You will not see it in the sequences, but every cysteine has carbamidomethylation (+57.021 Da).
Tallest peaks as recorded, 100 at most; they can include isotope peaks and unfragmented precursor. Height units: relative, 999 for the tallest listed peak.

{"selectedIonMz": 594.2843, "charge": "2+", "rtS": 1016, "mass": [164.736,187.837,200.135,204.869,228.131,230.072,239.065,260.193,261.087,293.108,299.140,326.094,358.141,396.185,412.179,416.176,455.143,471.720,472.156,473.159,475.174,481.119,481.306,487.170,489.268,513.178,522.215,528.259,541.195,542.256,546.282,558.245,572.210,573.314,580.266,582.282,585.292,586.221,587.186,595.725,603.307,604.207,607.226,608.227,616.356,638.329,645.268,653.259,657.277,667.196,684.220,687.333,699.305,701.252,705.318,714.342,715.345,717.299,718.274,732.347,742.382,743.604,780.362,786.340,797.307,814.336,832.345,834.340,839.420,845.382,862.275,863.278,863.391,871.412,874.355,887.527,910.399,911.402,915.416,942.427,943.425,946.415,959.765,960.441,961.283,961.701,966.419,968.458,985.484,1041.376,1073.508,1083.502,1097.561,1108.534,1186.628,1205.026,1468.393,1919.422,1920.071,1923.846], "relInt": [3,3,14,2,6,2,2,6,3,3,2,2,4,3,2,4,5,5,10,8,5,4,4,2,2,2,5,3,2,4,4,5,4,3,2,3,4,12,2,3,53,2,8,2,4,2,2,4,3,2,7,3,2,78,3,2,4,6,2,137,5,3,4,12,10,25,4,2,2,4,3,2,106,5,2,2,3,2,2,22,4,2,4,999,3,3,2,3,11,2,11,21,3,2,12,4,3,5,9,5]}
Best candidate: NIPMEGGNDIK, 0.90
Elemental formula: C49H82N14O18S
Calculated mass: 1186.5652 Da
Precursor mass error: -9.4 ppm
Share of listed intensity explained: 75%
Bonds covered: 7 of 10
Protein match: Uncharacterized protein (PDIGIT_LOCUS15482, A0A9W4XZE0)
Location: 216-226
Residues the ladder does not order: N1-I2, N8-D9, I10-K11
Assigned peaks:
y2: 260.19
y4: 489.27
y5: 546.28
y6: 603.31
y7: 732.35
y8: 863.39
y9: 960.44
b2: 228.13
b7: 699.31
y7-H2O: 714.34
y8-H2O: 845.38
y9-H2O: 942.43
y9-H2O^2: 471.72
y10-H2O^2: 528.26
parent-H2O^2: 585.29
int(PME): 358.14
y9-H2O M+1: 943.43

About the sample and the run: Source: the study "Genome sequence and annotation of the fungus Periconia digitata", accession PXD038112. Sample organism: Periconia digitata. The sample: strain: Y3 (CNCM I-4278); material: mycelium. Digestion protease: trypsin. Note that the instrument was timsTOF Pro.